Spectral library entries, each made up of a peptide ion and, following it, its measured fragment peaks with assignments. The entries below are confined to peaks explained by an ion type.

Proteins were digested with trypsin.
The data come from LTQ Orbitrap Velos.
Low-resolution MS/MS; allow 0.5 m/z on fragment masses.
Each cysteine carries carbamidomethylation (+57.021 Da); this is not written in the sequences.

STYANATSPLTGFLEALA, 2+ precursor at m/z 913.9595
423.20(37) b4
516.34(30) y5
537.19(63) b5
590.31(31) b6-H2O
591.22(70) b6-NH3
608.28(81) b6
691.29(108) b7-H2O
692.32(156) b7-NH3
693.36(40) b7-NH3 iso1
709.27(258) b7
710.28(76) b7 iso1
720.41(71) y7
796.29(465) b8
797.32(177) b8 iso1
821.29(100) y8
822.32(53) y8 iso1
916.49(32) y9-H2O
1006.46(65) b10
1007.49(47) b10 iso1
1031.53(999) y10
1032.52(573) y10 iso1
1089.57(29) b11-H2O
1107.50(67) b11
1118.50(482) y11
1119.55(248) y11 iso1
1201.68(30) y12-H2O
1219.60(95) y12
1220.53(69) y12 iso1
1290.55(82) y13
1291.61(74) y13 iso1
1311.70(59) b13
1312.62(52) b13 iso1
1404.68(60) y14
1405.73(48) y14 iso1
1424.64(52) b14
1425.69(36) b14 iso1
1553.59(59) b15
1554.64(44) b15 iso1
1624.79(112) b16
1625.68(127) b16 iso1
Assignment confidence: highly likely
Other candidates: NTYASATSPLTGFLEALA (less likely)

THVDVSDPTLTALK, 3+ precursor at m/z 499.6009
239.07(178) b2
242.11(75) y2-H2O
320.25(123) b6^2+ or b3-H2O
338.25(126) b3
372.37(999) y7^2+
377.77(332) b7^2+
415.23(81) y4-NH3
426.28(121) b8^2+
432.34(155) y4
453.29(186) b4
533.37(78) b10^2+
545.36(92) y5
552.29(327) b5
553.30(146) b5 iso1
610.49(77) b12-H2O^2+
639.30(263) b6
640.37(90) b6 iso1
646.46(92) y6
743.48(339) y7
744.57(85) y7 iso1
754.32(932) b7
755.30(254) b7 iso1
927.48(79) y9-H2O
Assignment confidence: almost certain